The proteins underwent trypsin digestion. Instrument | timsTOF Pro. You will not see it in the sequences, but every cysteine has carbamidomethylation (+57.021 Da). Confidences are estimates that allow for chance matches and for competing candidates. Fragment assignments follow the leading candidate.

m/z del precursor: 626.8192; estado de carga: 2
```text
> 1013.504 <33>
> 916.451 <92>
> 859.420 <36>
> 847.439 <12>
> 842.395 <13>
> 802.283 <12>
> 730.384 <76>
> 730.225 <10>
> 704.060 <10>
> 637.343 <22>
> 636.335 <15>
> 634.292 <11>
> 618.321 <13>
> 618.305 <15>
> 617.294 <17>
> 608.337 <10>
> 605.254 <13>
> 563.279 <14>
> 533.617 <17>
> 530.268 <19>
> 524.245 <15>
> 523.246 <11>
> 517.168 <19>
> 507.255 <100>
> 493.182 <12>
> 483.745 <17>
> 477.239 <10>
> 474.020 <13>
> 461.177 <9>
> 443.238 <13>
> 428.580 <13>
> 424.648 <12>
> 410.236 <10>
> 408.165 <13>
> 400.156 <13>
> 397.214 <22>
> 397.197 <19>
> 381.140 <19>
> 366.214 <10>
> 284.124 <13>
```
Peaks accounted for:
| m/z | ion |
|---|---|
| 443.238 | y(5) |
| 530.268 | y(6) |
| 617.294 | y(7) |
| 730.384 | y(8) |
| 859.420 | y(9) |
| 916.451 | y(10) |
| 1013.504 | y(11) |
| 507.255 | y(11)++ |
| 523.246 | b(5) |
| 636.335 | b(6) |
| 842.395 | y(9)-NH3 |
| 618.321 | b(6)-H2O |
| 397.197 | b(8)-NH3++ |
| 608.337 | a(6) |
| 618.305 | p-NH3++ |
| 284.124 | PGE internal |
Suggested sequence: [Gln->pyro-Glu]-QKPGELSSGGPGR (firm)
Mods: cyclisation to pyroglutamate on the N-terminus
Elemental formula: C52H85N17O19
Mass error: +2.5 ppm
Intensity explained: 60%
Backbone bonds with an ion: 7 of 12
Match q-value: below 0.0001
Observed mass: 1251.624 Da